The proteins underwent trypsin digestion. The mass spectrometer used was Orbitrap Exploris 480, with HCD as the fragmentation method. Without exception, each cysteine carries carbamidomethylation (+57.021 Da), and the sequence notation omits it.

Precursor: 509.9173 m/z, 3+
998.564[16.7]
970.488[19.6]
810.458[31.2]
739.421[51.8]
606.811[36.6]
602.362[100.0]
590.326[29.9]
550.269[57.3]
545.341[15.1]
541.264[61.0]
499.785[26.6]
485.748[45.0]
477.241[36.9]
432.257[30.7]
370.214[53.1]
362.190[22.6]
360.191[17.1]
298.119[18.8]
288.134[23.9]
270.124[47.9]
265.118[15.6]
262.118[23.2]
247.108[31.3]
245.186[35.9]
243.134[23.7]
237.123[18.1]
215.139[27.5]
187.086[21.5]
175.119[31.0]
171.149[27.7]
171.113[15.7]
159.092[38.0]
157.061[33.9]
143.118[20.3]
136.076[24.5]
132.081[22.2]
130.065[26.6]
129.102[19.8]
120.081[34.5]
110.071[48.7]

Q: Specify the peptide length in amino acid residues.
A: 13 residues long.

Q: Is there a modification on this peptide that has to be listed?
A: Modifications to report: none.

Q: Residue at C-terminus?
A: R = arginine.

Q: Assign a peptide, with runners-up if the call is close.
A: EWIECAHGIGSIR (high)

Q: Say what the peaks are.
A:
y1+	175.119
y4+	432.257
y5+	545.341
y6+	602.362
y7+	739.421
y7++	370.214
y8+	810.458
y9+	970.488
y9++	485.748
y10++	550.269
y11++	606.811
y10-H2O++	541.264
b2-H2O+	298.119
a2+	288.134
int GI-CO	143.118
int GI	171.113
int IE-CO	215.139
int IE	243.134
Imm-H	110.071
Imm-W	159.092

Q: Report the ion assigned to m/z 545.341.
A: m/z 545.341 is y5+: the last 5 residues (IGSIR), charge 1+.

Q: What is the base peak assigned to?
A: m/z: 602.362 | Ion: y6+ | Description: the last 6 residues (GIGSIR), charge 1+

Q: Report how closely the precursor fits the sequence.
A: Compared with the calculated m/z (509.9173), the error amounts to 0.0 ppm.